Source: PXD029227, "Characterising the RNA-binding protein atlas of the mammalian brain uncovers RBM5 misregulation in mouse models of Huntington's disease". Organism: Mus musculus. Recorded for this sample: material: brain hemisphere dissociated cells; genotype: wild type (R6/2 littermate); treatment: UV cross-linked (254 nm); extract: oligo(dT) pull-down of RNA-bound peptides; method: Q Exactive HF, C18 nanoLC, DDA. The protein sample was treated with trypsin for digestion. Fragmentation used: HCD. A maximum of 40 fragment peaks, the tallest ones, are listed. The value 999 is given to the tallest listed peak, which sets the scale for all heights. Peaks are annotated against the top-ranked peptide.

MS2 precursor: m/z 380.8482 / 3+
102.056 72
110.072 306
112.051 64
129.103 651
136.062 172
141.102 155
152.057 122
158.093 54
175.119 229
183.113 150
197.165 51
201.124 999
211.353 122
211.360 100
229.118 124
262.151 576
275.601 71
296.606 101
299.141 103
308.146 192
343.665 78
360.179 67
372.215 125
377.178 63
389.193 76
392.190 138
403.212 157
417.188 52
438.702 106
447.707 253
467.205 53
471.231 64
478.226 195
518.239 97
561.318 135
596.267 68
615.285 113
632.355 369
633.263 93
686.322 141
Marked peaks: y(1) 175.119 | y(2) 262.151 | y(3) 377.178 | y(4) 478.226 | y(5) 615.285 | y(5)++ 308.146 | y(6) 686.322 | y(6)++ 343.665 | y(7)++ 392.190 | b(2) 229.118 | y(1)-NH3 158.093 | y(5)-H2O++ 299.141 | y(8)-H2O++ 447.707 | a(2) 201.124 | Imm-E 102.056 | Imm-H 110.072
Leading candidate: DLEPAHTDSR 99%
Mods: none; Mass error: +1.8 ppm; Matched intensity: 53%; Bonds covered: 8 of 9; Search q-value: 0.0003; From protein: SURP and G-patch domain-containing protein 2 (Sugp2, Q8CH09); Measured neutral mass: 1139.523 Da; Order taken from the database: D1-L2